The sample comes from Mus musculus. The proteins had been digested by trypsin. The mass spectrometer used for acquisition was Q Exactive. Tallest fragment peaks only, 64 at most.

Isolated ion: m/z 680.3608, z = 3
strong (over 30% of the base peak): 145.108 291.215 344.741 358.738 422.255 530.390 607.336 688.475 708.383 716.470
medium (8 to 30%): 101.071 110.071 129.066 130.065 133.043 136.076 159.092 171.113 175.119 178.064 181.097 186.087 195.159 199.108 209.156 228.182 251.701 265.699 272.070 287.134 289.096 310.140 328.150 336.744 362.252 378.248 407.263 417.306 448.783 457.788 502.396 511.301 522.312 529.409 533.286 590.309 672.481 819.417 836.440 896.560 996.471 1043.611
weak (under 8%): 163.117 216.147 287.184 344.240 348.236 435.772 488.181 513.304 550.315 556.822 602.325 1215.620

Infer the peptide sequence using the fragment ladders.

Charge 3+ and m/z 680.3608 put the neutral mass of the precursor at 2038.061 Da.

y ions read from the C-terminal end; the starting point is water plus a proton (19.018):
y1 291.215: +272.197 = K(+144.10)
y2 422.255: +131.040 = M
y3 550.315: +128.060 = Q
y4 607.336: +57.021 = G
y5 708.383: +101.047 = T
y6 836.440: +128.057 = Q
y7 996.471: +160.031 = C(+57.02)
Last y ion to whole peptide (MH+): 1042.60 = a gap of unknown composition

b fragments, read from the N-terminus, starting with one proton (1.007):
b1 417.306: +416.299 = K(+144.10) with the terminal +144.10
b2 530.390: +113.084 = L/I
b3 716.470: +186.080 = W
b? 1043.611: +327.141 = a gap of unknown composition

That gives [iTRAQ4plex]-K[iTRAQ4plex]LW<gap 327.141>C[Carbamidomethyl]QTGQMK[iTRAQ4plex]; these steps do not settle the rest. Read L as L or I.

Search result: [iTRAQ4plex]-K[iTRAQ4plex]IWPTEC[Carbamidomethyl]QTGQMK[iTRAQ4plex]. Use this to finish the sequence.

327.141: PTE, 327.143 by calculation
Peptide mass: 2038.071 Da (calculated).

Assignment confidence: 99%
Peak labels:
m/z 291.215: y1
m/z 422.255: y2
m/z 550.315: y3
m/z 607.336: y4
m/z 708.383: y5
m/z 836.440: y6
m/z 996.471: y7
m/z 417.306: b1
m/z 209.156: b1^2+
m/z 530.390: b2
m/z 265.699: b2^2+
m/z 716.470: b3
m/z 358.738: b3^2+
m/z 407.263: b4^2+
m/z 457.788: b5^2+
m/z 1043.611: b6
m/z 522.312: b6^2+
m/z 602.325: b7^2+
m/z 533.286: y3-NH3
m/z 590.309: y4-NH3
m/z 819.417: y6-NH3
m/z 896.560: b5-H2O
m/z 448.783: b5-H2O^2+
m/z 513.304: b6-H2O^2+
m/z 502.396: a2
m/z 688.475: a3
m/z 171.113: int(PT-CO)
m/z 181.097: int(PT-H2O)
m/z 186.087: int(GQ)
m/z 199.108: int(PT)
m/z 287.134: int(QTG)
m/z 289.096: int(C[Carbamidomethyl]Q)
m/z 310.140: int(PTE-H2O)
m/z 328.150: int(PTE)
m/z 488.181: int(PTEC[Carbamidomethyl])
m/z 101.071: Q immonium
m/z 133.043: C(cam) immonium
m/z 159.092: W immonium
m/z 145.108: intact tag